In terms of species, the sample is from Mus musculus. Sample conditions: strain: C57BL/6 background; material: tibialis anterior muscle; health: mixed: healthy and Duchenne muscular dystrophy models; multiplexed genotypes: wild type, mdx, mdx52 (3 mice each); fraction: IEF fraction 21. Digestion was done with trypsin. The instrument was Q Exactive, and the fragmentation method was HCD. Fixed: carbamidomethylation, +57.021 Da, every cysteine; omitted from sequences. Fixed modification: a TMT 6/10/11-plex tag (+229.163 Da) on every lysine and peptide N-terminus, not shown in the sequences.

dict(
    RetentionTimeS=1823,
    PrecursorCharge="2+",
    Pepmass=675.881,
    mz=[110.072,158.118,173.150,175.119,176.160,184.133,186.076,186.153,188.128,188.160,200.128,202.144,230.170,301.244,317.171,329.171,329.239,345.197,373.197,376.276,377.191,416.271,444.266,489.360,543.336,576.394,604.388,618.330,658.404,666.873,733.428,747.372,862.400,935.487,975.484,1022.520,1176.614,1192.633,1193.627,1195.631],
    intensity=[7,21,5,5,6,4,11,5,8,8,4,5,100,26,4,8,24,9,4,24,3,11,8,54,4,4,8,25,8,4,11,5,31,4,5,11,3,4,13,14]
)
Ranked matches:
1. VSSDEDLK - confident, 99%
Formula: C52[13C]8H101N11[15N]2O21
Explained intensity: 66%
Source protein: Sorting nexin-5 (Snx5, Q9D8U8)
Position in protein: 283-290
Taxon: Mus musculus
Peak labels: 230.170 cleaved tag; 489.360 y2; 862.400 b6; 301.244 a1; 618.330 b4; 376.276 y1; 329.239 b1; 416.271 b2; 733.428 y4; 1022.520 y7; 604.388 y3; 747.372 b5; 975.484 b7; 935.487 y6; 666.873 precursor-H2O 2+